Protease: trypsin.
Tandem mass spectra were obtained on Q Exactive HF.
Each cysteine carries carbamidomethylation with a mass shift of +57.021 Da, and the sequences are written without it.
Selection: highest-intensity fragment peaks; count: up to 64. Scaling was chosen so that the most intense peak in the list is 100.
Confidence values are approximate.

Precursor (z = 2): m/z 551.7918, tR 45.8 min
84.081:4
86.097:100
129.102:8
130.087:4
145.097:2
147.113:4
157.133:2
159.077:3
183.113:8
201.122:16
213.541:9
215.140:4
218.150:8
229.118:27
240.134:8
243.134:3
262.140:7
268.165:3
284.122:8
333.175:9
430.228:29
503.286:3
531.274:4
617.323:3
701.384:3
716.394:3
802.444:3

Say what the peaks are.
y1 = 147.11; y2 = 218.15; y3 = 333.18; y5 = 503.29; y6 = 617.32; y7 = 716.39; y1-H2O = 129.10; y1-NH3 = 130.09; y2-NH3 = 201.12; b3-H2O = 240.13; int IE-CO = 215.14; int EV = 229.12; int IE = 243.13; immonium K-NH3 = 84.08; immonium L/I = 86.10

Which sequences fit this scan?
#1 GSIEVNGIDAK | 99%

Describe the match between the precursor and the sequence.
The calculated m/z comes out at 551.7906, for an error of +2.2 ppm.